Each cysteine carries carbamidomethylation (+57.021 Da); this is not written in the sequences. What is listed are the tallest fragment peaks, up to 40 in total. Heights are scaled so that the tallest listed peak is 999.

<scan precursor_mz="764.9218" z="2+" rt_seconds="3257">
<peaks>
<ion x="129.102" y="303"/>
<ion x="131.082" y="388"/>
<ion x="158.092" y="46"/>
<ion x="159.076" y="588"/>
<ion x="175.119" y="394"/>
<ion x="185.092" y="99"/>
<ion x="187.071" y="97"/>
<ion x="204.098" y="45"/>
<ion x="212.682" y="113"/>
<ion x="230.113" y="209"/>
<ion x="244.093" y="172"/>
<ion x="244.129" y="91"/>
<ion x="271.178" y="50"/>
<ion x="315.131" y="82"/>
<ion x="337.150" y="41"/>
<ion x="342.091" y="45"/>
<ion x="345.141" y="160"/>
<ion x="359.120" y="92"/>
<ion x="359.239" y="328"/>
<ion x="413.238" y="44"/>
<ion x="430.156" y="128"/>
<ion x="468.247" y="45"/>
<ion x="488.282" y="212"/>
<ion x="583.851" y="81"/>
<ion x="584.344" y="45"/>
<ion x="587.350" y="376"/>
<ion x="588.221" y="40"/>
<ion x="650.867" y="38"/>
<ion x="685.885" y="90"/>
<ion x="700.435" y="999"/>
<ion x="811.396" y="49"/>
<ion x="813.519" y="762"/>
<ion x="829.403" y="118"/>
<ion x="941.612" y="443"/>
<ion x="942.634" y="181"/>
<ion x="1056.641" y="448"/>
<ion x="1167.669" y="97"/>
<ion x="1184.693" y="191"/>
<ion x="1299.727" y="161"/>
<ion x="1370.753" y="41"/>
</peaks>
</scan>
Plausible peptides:
- SAADQDKIIVEALR	almost certain, 99%
Modified residues: none | Calculated monoisotopic mass: 1527.8257 Da | Precursor error: +2.2 ppm | Matched intensity: 89% | Bond coverage: 11 of 13 | Precursor neutral mass: 1527.829 Da
Peak identities: a(2) = 131.082 | y(1)-NH3 = 158.092 | b(2) = 159.076 | y(1) = 175.119 | int AD = 187.071 | b(3) = 230.113 | int DQ = 244.093 | int DK = 244.129 | y(2)-NH3 = 271.178 | int ADQ = 315.131 | b(4) = 345.141 | int DQD = 359.120 | y(3) = 359.239 | int IVEA = 413.238 | int ADQD = 430.156 | y(4) = 488.282 | y(10)-H2O²⁺ = 583.851 | y(10)-NH3²⁺ = 584.344 | y(5) = 587.350 | b(6) = 588.221 | y(12)²⁺ = 685.885 | y(6) = 700.435 | b(8)-H2O = 811.396 | y(7) = 813.519 | b(8) = 829.403 | y(8) = 941.612 | y(9) = 1056.641 | y(10)-NH3 = 1167.669 | y(10) = 1184.693 | y(11) = 1299.727 | y(12) = 1370.753

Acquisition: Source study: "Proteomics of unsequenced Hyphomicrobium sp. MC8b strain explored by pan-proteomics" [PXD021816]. Species of origin: Hyphomicrobium sp. MC8b. Experimental condition: strain: MC8b; material: cells; medium: mineral minimal medium; time: exponential phase; genome: PRJEB40967. Peptides were generated by digestion with trypsin. The mass spectrometer used for acquisition was Q Exactive HF.